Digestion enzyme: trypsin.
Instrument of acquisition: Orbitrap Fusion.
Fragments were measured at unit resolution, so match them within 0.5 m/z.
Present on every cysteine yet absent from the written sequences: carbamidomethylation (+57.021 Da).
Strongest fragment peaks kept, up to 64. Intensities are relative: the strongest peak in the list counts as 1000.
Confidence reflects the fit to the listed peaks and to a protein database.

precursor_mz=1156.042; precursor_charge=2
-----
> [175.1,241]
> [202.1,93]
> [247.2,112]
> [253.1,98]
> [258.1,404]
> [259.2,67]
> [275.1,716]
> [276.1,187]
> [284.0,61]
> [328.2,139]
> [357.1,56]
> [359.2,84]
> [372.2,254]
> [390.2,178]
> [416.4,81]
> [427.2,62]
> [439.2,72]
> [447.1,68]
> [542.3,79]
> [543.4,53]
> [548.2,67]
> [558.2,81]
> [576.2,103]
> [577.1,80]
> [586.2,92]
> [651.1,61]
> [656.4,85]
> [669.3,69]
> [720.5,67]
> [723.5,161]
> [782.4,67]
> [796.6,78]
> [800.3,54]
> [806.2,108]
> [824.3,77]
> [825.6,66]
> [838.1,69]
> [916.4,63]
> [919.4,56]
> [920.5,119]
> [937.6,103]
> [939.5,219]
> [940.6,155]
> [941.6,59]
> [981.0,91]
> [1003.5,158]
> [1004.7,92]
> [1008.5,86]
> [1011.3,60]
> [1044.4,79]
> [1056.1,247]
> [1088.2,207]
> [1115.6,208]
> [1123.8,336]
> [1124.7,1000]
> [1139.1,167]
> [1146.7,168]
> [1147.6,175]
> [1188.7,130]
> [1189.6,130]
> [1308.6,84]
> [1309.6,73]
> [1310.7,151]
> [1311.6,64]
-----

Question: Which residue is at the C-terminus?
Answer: That is arginine (R).

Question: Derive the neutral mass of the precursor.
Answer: 2310.069 Da, calculated as (m/z − 1.00728) × 2.

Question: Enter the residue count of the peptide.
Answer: The peptide is 21 residues long.

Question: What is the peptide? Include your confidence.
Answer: HHDGEFTIADGQPGEITM(+15.99)ALR
Confidence: confident

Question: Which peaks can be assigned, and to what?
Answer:
275.1: b2
1123.8: b10
372.2: b3-18
175.1: y1
390.2: b3
723.5: b6
1003.5: y9
1188.7: y11
247.2: a2
806.2: b7-18
576.2: b5
937.6: b8
1008.5: b9
359.2: y3
1308.6: b12
558.2: b5-18
824.3: b7
1309.6: b12 13C
447.1: b4
548.2: a5
720.5: y6
919.4: b8-18

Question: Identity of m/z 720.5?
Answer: The ion y6 accounts for m/z 720.5: the last 6 residues (ITMALR), charge 1+.

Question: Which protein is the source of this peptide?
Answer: Branched-chain-amino-acid aminotransferase (ilvE, A0R066), residues 326 to 346.

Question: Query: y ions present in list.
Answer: y1, y3, y6, y9 and y11.